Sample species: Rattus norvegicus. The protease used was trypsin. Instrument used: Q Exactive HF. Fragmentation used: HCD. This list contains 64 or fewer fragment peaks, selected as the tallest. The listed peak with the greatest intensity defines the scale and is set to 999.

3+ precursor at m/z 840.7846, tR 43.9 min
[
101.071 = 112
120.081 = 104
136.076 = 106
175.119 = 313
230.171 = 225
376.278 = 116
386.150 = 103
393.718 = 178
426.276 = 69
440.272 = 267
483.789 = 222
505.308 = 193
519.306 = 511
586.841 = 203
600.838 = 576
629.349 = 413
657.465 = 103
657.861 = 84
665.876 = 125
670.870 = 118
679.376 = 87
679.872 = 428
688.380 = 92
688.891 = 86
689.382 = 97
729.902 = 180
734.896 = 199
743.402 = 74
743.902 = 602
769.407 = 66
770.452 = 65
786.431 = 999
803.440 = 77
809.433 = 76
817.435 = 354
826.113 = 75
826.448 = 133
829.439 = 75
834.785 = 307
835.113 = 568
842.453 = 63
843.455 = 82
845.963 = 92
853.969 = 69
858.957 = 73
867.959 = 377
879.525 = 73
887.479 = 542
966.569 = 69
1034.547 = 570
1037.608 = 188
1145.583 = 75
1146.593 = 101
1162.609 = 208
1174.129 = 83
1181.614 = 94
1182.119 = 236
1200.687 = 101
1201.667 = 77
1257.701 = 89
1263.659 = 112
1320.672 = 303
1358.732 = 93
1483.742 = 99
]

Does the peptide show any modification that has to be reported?
Yes: a TMT 6/10/11-plex tag on the N-terminus, a TMT 6/10/11-plex tag on K1 and carbamidomethylation on C13.

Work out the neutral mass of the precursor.
Taking the proton mass 1.00728 off the m/z and then multiplying by 3 gives 2519.332 Da.

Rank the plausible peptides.
- [TMT6plex]-K[TMT6plex]YESAYGTQFTPC[Carbamidomethyl]QLLR: 99%

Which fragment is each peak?
ion	m/z
y6	786.431
b9++	743.902
b6++	600.838
y8	1034.547
p-NH3+++	835.113
y7	887.479
b5++	519.306
b8++	679.872
b7++	629.349
b11++	867.959
b10++	817.435
y1	175.119
p-H2O+++	834.785
y11	1320.672
b3++	440.272
whole tag	230.171
b4++	483.789
y9	1162.609
b9-H2O++	734.896
b5	1037.608
y6++	393.718
b8-H2O++	670.870
y10	1263.659
imm Q	101.071
imm Y	136.076
imm F	120.081
internal-PC[Carbamidomethyl]Q	386.150
y9-NH3 isotope	1146.593
y12	1483.742
y5	689.382
b8	1358.732
b7	1257.701
y9-NH3	1145.583
b11-H2O++	858.957
b4	966.569
y6-NH3	769.407

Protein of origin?
Trifunctional enzyme subunit alpha, mitochondrial (Hadha, Q64428), residues 735 to 751.

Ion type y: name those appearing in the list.
y1, y5, y6, y7, y8, y9, y10, y11 and y12.

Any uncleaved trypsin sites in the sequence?
missed=1; after K1.